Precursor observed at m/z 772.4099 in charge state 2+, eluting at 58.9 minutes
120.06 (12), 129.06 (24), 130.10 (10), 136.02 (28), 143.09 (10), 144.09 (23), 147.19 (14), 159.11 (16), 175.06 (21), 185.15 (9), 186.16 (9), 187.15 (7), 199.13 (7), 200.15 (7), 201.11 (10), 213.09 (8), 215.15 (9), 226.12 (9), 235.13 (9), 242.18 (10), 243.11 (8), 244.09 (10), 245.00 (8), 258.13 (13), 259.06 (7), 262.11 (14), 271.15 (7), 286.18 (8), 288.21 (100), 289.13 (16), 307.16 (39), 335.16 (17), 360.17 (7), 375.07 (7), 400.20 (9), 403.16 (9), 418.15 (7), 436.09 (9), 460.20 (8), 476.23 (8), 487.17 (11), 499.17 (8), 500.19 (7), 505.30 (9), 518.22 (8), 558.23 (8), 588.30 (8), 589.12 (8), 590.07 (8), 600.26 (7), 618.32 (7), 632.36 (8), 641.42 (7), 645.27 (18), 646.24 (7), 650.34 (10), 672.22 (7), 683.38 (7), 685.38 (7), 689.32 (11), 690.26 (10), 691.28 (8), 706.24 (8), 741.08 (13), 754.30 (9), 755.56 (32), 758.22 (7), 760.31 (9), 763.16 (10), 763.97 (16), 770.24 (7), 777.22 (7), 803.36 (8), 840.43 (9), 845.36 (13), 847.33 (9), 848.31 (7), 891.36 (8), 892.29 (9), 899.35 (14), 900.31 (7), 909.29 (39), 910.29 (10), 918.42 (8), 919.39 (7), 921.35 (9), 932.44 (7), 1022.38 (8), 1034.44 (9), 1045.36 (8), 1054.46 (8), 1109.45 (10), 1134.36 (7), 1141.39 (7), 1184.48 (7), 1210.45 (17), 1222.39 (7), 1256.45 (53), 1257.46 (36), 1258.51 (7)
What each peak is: {"y1 +R": 175.06, "y2 +L": 288.21, "y3 +D": 403.16, "y5 +LE": 645.27, "y7 +AE": 845.36, "y8 +S": 932.44, "b4": 499.17, "b7 +LSA": 770.24, "b8 +E": 899.35, "b10 +LE": 1141.39, "b11 +D": 1256.45, "y2-17": 271.15, "a1": 129.06, "y5+i": 646.24, "b8+i": 900.31, "b11+i": 1257.46}
Leading candidate: RVGE(cam)LSAELEDLR
Confidence in the match: very low
Other contenders: (cam)-RVGELSAELEDLR (very low)
Localization is not certain.

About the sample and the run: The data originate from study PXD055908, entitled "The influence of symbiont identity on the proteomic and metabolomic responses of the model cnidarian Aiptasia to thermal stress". The material is from Exaiptasia diaphana. Recorded for this sample: material: host tissue fraction (symbionts removed). The peptides come from proteins digested with trypsin. The fragmentation method was HCD, and the measurements were made on Orbitrap Fusion Lumos. Fragment m/z values are accurate only to about 0.5.